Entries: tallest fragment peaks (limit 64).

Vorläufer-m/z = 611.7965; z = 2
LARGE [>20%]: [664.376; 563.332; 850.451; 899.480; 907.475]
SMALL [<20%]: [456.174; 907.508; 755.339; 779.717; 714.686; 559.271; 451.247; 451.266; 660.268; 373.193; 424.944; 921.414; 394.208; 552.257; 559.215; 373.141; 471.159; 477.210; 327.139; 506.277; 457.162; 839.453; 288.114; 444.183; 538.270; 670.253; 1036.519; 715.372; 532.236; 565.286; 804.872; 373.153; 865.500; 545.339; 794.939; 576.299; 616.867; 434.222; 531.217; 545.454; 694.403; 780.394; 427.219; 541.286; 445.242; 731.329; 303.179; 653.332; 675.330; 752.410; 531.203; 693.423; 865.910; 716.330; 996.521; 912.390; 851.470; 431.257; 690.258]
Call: DAEGWTLFGAR
P(correct): 99%
Close rivals: nothing close
Molecular formula: C55H79N15O17
Theoretical neutral mass: 1221.5778 Da
Precursor mass error: +0.5 ppm
Intensity explained: 43%
Bonds covered: 6 of 10
Protein match: Myo-inositol catabolism protein IolE (iolE, A0A0H3C7Q5)
Position in protein: 125-135
Observed mass: 1221.578 Da
Peptide ends: one end was not made by the enzyme
Order not fixed by the main ion series: D1-A2, L7-F8, G9-R11
Assignments: 664.376 = y6, 563.332 = y5, 850.451 = y7, 907.475 = y8, 755.339 = b7-H2O, 660.268 = b6, 559.215 = b5, 373.141 = b4, 288.114 = a3, 1036.519 = y9, 373.153 = int. EGW, 531.217 = a5, 445.242 = y8-H2O++, 303.179 = y3

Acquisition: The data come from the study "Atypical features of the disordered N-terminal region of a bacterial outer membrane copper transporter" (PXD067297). Sample: Caulobacter vibrioides NA1000. Periplasmic/OM extraction with Zwittergent, FASP digestion with trypsin or trypsin/Glu-C, nanoElute C18 column, timsTOF Pro PASEF, Mascot search. Experimental condition: strain: NA1000; medium: PYE. The digestion used trypsin. Instrument for these spectra: timsTOF Pro.